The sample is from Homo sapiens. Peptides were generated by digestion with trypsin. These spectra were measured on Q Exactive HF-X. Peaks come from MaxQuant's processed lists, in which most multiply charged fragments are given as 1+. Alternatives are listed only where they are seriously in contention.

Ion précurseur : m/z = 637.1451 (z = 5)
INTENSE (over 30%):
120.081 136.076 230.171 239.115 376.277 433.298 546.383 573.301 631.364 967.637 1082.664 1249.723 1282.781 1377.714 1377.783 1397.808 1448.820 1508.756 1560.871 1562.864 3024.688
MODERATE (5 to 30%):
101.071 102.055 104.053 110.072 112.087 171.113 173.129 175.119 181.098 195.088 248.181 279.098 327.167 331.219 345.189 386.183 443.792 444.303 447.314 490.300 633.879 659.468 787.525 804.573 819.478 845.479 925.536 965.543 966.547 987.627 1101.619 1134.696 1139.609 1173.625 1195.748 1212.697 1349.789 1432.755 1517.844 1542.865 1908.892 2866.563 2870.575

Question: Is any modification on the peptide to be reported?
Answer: The answer is yes: a TMT 6/10/11-plex tag on K7, a TMT 6/10/11-plex tag on K22 and a TMT 6/10/11-plex tag on K23.

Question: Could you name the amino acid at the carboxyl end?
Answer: Lysine, K.

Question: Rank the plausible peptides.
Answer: THFGGGK[+229.1629]TTGFGMIYDSLDYAK[+229.1629]K[+229.1629]
P(correct): 99%

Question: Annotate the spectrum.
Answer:
230.171	tag ion
1082.664	y(5)
136.076	imm Y
967.637	y(4)
239.115	b(2)
376.277	y(1)
1397.808	y(8)
1282.781	y(7)
120.081	imm F
1377.714	b(12)
1508.756	b(13)
1560.871	y(9)
110.072	imm H
804.573	y(3)
1195.748	y(6)
386.183	b(3)
1173.625	b(10)
104.053	imm M
1542.865	y(9)-18

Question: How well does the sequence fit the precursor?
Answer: The computed m/z is 637.1450; the error is therefore +0.1 ppm.